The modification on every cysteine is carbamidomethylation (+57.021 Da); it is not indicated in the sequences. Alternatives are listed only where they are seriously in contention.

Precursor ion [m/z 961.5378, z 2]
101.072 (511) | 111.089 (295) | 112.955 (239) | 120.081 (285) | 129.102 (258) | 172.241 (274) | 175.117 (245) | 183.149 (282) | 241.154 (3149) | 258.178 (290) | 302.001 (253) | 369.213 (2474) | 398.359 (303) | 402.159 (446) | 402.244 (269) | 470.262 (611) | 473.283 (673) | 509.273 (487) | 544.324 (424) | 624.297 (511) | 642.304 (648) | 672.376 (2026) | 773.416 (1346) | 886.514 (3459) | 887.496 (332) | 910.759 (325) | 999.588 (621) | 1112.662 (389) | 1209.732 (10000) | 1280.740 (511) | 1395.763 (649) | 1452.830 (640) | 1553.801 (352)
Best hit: (fo)-VIQTGDAPLILTGAAALNR (strong)
Monoisotopic mass: 1921.0633 Da
Backbone bonds with an ion: 14 of 18
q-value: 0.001
Taxon: Trypanosoma brucei
Residues whose order the peaks leave open: V1-I2, G5-D6, G13-A14, L17-N18
Ion assignments: 1209.73: y12; 886.51: y9; 241.15: b2; 369.21: b3; 672.38: y7; 773.42: y8; 473.28: y4; 642.30: b6; 1452.83: y15; 999.59: y10; 470.26: b4; 101.07: imm(Q); 624.30: b6-H2O; 509.27: b5-H2O; 402.16: int. QTGD; 544.32: y5; 1112.66: y11; 402.24: y3; 175.12: y1

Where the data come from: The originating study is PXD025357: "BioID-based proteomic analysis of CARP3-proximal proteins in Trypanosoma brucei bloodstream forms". Material from Trypanosoma brucei was analysed. Cleavage enzyme: trypsin. The peptides were measured on Q Exactive. Multiply charged fragments may be listed at their singly charged m/z, since the data were charge-deconvoluted.